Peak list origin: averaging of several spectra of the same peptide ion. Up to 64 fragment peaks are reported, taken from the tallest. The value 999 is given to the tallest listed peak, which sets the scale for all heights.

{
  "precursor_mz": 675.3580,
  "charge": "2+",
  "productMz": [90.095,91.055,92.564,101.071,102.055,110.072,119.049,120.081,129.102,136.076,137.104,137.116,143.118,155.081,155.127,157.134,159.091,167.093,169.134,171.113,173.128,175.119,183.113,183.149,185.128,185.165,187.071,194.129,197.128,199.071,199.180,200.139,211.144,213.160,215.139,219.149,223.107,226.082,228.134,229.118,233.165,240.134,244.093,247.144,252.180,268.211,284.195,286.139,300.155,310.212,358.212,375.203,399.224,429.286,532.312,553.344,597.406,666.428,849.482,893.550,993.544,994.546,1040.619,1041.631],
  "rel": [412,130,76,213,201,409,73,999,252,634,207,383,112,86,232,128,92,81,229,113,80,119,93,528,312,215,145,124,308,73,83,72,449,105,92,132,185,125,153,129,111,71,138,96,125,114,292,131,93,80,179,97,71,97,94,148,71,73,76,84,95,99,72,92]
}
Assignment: ENLGSGFISLFR[Label:13C(6)15N(4)]
Estimated probability: 90%
Mods: a heavy SILAC label on R12
Formula: C55[13C]6H94N12[15N]4O18
Intensity explained: 19%
Cleavages seen: 5 of 11
Protein's organism: Escherichia coli
Residues whose order the peaks leave open: E1-N2, G4-S5, G6-I8, S9-F11
Labelled peaks:
a1 102.06
immonium F 120.08
y1 185.13
b2-H2O 226.08
b2 244.09
y4 532.31
y7 849.48
y9 993.54
y9+i 994.55

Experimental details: Source species: Escherichia coli. Fragmentation used: HCD.